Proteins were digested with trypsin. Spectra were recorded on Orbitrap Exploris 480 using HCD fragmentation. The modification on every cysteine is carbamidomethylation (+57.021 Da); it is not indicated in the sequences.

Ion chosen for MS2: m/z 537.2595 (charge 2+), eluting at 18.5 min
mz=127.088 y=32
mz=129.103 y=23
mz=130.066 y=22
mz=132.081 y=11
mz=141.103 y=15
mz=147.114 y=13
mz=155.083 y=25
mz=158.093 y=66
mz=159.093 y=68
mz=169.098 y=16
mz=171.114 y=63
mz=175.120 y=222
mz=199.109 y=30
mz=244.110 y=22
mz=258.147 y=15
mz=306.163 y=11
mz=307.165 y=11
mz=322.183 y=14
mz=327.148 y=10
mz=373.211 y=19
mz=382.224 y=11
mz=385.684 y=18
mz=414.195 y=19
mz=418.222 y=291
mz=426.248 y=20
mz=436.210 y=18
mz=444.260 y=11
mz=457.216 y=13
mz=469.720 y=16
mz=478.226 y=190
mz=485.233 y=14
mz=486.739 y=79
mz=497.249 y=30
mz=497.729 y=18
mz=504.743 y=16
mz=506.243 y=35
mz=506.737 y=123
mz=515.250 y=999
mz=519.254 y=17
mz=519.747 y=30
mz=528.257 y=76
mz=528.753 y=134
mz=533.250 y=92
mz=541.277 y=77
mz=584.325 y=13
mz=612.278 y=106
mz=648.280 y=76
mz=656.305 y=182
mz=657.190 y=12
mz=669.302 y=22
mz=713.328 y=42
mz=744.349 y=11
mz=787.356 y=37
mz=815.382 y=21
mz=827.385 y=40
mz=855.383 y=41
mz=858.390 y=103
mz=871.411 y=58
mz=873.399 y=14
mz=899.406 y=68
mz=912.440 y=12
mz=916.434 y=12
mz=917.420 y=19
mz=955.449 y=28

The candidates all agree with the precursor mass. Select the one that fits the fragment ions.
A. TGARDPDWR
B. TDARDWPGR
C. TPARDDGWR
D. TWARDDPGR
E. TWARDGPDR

C = TPARDDGWR.

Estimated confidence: 0.99
Labelled peaks: 175.120 [y(1) +R]; 418.222 [y(3) +GW]; 533.250 [y(4) +D]; 648.280 [y(5) +D]; 486.739 [y(8) 2+ +PAR]; 199.109 [b(2) +TP]; 426.248 [b(4) +AR]; 541.277 [b(5) +D]; 656.305 [b(6) +D]; 713.328 [b(7) +G]; 899.406 [b(8) +W]; 158.093 [y(1)-NH3]; 787.356 [y(6)-NH3]; 858.390 [y(7)-NH3]; 955.449 [y(8)-NH3]; 478.226 [y(8)-NH3 2+]; 171.114 [a(2)]; 871.411 [a(8)]; 528.257 [prec-H2O 2+]; 528.753 [prec-NH3 2+]; 141.103 [internal-PA-CO]; 169.098 [internal-PA]; 244.110 [internal-GW]; 612.278 [internal-PARDDG]; 159.093 [imm. W]